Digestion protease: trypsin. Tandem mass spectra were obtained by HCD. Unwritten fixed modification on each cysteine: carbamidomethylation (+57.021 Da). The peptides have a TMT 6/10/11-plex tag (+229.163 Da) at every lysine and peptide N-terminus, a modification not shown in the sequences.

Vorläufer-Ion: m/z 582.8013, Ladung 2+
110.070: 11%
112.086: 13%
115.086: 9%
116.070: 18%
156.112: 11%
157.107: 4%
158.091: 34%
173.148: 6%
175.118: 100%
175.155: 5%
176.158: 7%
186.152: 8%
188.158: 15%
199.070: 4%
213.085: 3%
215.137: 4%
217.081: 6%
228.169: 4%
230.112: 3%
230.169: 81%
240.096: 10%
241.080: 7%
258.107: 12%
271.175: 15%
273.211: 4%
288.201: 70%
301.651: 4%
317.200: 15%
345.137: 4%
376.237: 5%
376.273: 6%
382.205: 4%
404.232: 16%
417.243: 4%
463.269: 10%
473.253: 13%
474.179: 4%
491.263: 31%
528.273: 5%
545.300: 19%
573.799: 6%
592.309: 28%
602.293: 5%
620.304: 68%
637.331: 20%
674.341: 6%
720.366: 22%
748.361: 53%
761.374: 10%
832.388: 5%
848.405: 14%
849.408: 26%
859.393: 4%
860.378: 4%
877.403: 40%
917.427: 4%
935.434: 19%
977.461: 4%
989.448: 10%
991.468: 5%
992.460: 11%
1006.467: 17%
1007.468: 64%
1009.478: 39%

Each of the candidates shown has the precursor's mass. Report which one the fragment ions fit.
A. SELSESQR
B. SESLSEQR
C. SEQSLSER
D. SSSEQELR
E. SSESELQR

D, which is SSSEQELR. Matched b and y ions by option: 3 for A, 3 for B, 3 for C, 13 for D and 7 for E.

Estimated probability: 0.99
Matched peaks:
* 175.118 = y1+
* 288.201 = y2+
* 417.243 = y3+
* 545.300 = y4+
* 674.341 = y5+
* 761.374 = y6+
* 848.405 = y7+
* 317.200 = b1+
* 404.232 = b2+
* 491.263 = b3+
* 620.304 = b4+
* 748.361 = b5+
* 877.403 = b6+
* 157.107 = y1-H2O+
* 158.091 = y1-NH3+
* 271.175 = y2-NH3+
* 528.273 = y4-NH3+
* 473.253 = b3-H2O+
* 602.293 = b4-H2O+
* 859.393 = b6-H2O+
* 860.378 = b6-NH3+
* 376.237 = a2+
* 463.269 = a3+
* 592.309 = a4+
* 720.366 = a5+
* 849.408 = a6+
* 573.799 = p-H2O++
* 199.070 = int(SE-H2O)
* 217.081 = int(SE)
* 230.112 = int(EQ-CO)
* 240.096 = int(EQ-H2O)
* 258.107 = int(EQ)
* 345.137 = int(SEQ)
* 474.179 = int(SEQE)
* 112.086 = immonium R-NH3
* 230.169 = tag ion